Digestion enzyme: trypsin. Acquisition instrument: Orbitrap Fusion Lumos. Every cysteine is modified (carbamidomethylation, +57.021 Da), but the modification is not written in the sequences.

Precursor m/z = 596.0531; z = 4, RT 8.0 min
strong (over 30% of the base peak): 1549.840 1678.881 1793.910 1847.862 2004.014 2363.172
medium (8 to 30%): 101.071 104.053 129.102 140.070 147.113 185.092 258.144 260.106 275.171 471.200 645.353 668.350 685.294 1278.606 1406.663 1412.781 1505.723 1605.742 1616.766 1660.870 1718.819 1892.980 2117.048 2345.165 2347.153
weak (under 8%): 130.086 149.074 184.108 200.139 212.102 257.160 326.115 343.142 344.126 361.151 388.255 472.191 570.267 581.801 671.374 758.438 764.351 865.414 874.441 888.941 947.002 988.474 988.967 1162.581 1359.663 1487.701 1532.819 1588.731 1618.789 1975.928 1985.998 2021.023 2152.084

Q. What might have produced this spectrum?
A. QTMQVDEHARPQTTLEQLQK (confidence 99%)

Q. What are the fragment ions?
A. 101.071 = a1, 104.053 = Imm-M, 129.102 = y1-H2O, 130.086 = y1-NH3, 147.113 = y1, 212.102 = b2-H2O, 257.160 = y2-H2O, 258.144 = y2-NH3, 260.106 = MQ internal, 275.171 = y2, 343.142 = b3-H2O, 344.126 = b3-NH3, 361.151 = b3, 388.255 = y3, 471.200 = b4-H2O, 570.267 = b5-H2O, 645.353 = y5, 671.374 = y11++, 685.294 = b6-H2O, 758.438 = y6, 888.941 = y15-NH3++, 988.474 = b17-H2O++, 988.967 = b17-NH3++, 1412.781 = y12, 1532.819 = y13-NH3, 1549.840 = y13, 1605.742 = b14-H2O, 1660.870 = y14-H2O, 1678.881 = y14, 1718.819 = b15-H2O, 1793.910 = y15, 1847.862 = b16-H2O, 1892.980 = y16, 1975.928 = b17-H2O, 2004.014 = y17-NH3, 2021.023 = y17, 2152.084 = y18

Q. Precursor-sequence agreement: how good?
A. The m/z should be 596.0524 in theory, so the error is +1.2 ppm.